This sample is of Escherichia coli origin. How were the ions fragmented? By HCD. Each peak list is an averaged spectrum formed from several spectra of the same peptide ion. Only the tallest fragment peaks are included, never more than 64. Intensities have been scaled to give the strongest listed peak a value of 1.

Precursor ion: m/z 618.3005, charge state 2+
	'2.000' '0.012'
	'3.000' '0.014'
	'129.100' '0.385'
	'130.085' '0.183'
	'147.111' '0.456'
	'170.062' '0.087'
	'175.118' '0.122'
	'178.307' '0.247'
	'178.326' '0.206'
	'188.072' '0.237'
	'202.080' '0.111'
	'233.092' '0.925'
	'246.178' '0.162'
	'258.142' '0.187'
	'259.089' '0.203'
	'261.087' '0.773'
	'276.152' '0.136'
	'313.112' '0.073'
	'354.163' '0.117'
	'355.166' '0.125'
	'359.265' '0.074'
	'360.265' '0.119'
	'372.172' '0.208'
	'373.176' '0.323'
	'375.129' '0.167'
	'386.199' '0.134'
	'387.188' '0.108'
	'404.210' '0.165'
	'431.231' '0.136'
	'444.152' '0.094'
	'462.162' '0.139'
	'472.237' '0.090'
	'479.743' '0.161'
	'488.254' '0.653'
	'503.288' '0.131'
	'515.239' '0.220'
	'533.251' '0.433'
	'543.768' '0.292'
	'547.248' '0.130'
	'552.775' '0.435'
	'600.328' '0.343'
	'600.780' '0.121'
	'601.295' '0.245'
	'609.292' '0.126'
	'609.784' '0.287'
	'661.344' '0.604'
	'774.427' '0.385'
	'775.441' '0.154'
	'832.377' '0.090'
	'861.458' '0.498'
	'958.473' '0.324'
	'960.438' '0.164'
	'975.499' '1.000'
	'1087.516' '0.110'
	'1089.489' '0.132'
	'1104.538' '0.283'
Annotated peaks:
129.100,y1-H2O
130.085,y1-NH3
147.111,y1
202.080,internal NS
233.092,a2
258.142,y2-H2O
261.087,b2
276.152,y2
375.129,b3
386.199,y3-H2O
404.210,y3
431.231,y7(2+)
444.152,b4-H2O
462.162,b4
479.743,y8-NH3(2+)
488.254,y8(2+)
515.239,y4-H2O
533.251,y4
543.768,y9-H2O(2+)
552.775,y9(2+)
609.292,p-H2O(2+)
609.784,p-NH3(2+)
661.344,y5
774.427,y6
775.441,y6 iso1
832.377,b7
861.458,y7
958.473,y8-NH3
960.438,b8
975.499,y8
1087.516,y9-NH3
1104.538,y9
Potential peptides:
1. MENSLKEQEK | 99%
Modifications: none; Calculated mass: 1234.5864 Da; Bond coverage: 9 of 9; From protein: FKBP-type peptidyl-prolyl cis-trans isomerase FkpA (fkpA, P45523); Position in protein: 60-69; Taxon: Escherichia coli